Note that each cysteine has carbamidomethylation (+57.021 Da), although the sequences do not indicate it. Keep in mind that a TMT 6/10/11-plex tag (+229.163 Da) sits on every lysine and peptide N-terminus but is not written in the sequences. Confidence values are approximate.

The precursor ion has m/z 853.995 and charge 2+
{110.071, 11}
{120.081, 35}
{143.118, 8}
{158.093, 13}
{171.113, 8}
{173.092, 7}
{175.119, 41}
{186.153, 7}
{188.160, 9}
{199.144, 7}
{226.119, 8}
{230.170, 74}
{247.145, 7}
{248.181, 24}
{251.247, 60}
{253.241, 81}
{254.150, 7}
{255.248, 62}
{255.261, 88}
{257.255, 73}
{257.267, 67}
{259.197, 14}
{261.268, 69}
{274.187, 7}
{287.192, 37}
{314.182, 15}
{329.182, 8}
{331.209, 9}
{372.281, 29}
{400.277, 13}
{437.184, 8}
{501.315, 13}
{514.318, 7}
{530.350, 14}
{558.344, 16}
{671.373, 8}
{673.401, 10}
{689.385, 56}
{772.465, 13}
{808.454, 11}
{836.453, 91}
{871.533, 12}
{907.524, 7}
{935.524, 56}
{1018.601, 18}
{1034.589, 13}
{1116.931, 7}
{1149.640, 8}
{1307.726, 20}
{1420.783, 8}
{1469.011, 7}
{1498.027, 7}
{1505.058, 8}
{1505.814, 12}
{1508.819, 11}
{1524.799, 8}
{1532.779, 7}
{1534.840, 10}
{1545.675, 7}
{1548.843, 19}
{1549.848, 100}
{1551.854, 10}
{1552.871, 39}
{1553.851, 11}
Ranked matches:
1. GLGTMFVVATAVGVR (prob. 99%)
Share of listed intensity explained: 44% | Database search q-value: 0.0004 | Protein match: Uncharacterized protein (MGAL_10B007668, A0A8B6C449) | Protein positions: 40-54 | Organism: Mytilus galloprovincialis | Measured neutral mass: 1705.975 Da | Order not shown by the fragments: G3-T4, A9-T10, A11-V12
What each peak is:
* 175.119 = y1
* 274.187 = y2
* 331.209 = y3
* 501.315 = y5
* 673.401 = y7
* 772.465 = y8
* 871.533 = y9
* 1018.601 = y10
* 1149.640 = y11
* 1307.726 = y13
* 1420.783 = y14
* 287.192 = b1
* 400.277 = b2
* 558.344 = b4
* 689.385 = b5
* 836.453 = b6
* 935.524 = b7
* 1034.589 = b8
* 158.093 = y1-NH3
* 314.182 = y3-NH3
* 671.373 = b5-H2O
* 259.197 = a1
* 372.281 = a2
* 530.350 = a4
* 808.454 = a6
* 907.524 = a7
* 329.182 = internal TAVG
* 437.184 = internal GTMF
* 120.081 = F immonium
* 230.170 = tag ion

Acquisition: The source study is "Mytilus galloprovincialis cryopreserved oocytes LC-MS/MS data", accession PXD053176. Species: Mytilus galloprovincialis. Cleaved with trypsin. Run on LTQ Orbitrap Elite.